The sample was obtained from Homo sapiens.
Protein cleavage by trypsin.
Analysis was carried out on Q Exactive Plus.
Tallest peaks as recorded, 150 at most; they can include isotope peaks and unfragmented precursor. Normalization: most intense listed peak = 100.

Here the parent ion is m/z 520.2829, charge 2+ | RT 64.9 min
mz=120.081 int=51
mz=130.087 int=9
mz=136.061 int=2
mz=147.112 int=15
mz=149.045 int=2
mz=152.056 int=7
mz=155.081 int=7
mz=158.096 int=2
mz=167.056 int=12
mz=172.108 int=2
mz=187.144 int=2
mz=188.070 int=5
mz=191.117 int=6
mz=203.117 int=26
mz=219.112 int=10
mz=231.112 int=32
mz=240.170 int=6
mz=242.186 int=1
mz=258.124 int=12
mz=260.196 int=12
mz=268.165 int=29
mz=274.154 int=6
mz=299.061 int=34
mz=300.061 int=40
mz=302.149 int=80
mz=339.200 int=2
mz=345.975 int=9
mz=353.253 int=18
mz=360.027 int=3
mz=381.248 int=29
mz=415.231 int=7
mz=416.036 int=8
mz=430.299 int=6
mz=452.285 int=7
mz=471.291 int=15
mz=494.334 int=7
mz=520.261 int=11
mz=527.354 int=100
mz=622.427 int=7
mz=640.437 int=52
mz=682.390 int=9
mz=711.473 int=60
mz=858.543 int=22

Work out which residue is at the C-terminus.
Lysine, K.

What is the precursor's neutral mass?
Neutral mass = 2 × (m/z − 1.00728) = 1038.551 Da.

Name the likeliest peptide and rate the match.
{"T(ph)FALPGIIK": "99%"}

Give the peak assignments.
527.354 y5, 302.149 b3-H3PO4, 711.473 y7, 640.437 y6, 120.081 imm. F, 231.112 b2-H3PO4, 268.165 internal LPG, 381.248 internal LPGI, 858.543 y8, 147.112 y1, 471.291 prec-H3PO4²⁺, 260.196 y2, 219.112 internal FA, 130.087 y1-NH3, 682.390 b7-H3PO4, 155.081 internal PG, 415.231 b4-H3PO4, 191.117 internal FA-CO, 430.299 y4, 339.200 internal ALPG, 242.186 y2-H2O

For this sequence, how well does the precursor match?
We calculate m/z 520.2830, so the error is -0.2 ppm.

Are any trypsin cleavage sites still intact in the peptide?
Missed sites: 0.

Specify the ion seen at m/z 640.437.
The peak at m/z 640.437 belongs to y6, i.e. the last 6 residues (LPGIIK), charge 1+.